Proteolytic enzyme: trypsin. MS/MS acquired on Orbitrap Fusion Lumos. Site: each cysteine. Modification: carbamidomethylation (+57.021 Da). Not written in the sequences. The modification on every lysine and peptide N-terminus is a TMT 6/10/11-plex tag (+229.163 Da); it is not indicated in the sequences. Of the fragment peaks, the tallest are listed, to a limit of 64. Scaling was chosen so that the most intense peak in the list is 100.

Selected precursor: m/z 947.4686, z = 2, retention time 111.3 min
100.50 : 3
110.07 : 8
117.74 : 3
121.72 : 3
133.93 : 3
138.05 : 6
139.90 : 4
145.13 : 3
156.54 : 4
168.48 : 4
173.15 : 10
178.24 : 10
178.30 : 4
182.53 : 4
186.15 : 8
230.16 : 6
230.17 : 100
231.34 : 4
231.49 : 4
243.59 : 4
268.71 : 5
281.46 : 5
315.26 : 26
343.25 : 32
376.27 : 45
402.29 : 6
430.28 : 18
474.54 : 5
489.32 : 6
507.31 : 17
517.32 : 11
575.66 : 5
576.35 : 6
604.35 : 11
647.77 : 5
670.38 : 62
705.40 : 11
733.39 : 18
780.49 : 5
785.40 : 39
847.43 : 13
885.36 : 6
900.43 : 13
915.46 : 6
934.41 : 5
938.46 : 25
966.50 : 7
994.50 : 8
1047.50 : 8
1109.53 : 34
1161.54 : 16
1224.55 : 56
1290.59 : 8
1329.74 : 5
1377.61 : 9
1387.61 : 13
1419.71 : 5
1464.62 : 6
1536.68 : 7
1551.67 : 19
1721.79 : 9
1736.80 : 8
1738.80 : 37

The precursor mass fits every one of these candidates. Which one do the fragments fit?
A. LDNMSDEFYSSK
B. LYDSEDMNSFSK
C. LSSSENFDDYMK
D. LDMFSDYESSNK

Candidate C. b and y ions matched to peaks: 3 for A, 3 for B, 20 for C and 4 for D.

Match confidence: very high, 99%
Fragment matches:
| m/z | ion |
|---|---|
| 230.17 | intact tag |
| 670.38 | y3 |
| 1224.55 | b9 |
| 376.27 | y1 |
| 785.40 | y4 |
| 1109.53 | b8 |
| 343.25 | b1 |
| 315.26 | a1 |
| 938.46 | p-H2O^2 |
| 1551.67 | y11 |
| 430.28 | b2 |
| 733.39 | b5 |
| 507.31 | y2 |
| 1161.54 | y7 |
| 1387.61 | b10 |
| 847.43 | b6 |
| 900.43 | y5 |
| 517.32 | b3 |
| 604.35 | b4 |
| 705.40 | a5 |
| 1377.61 | y9 |
| 1290.59 | y8 |
| 994.50 | b7 |
| 1047.50 | y6 |
| 489.32 | a3 |
| 402.29 | a2 |
| 576.35 | a4 |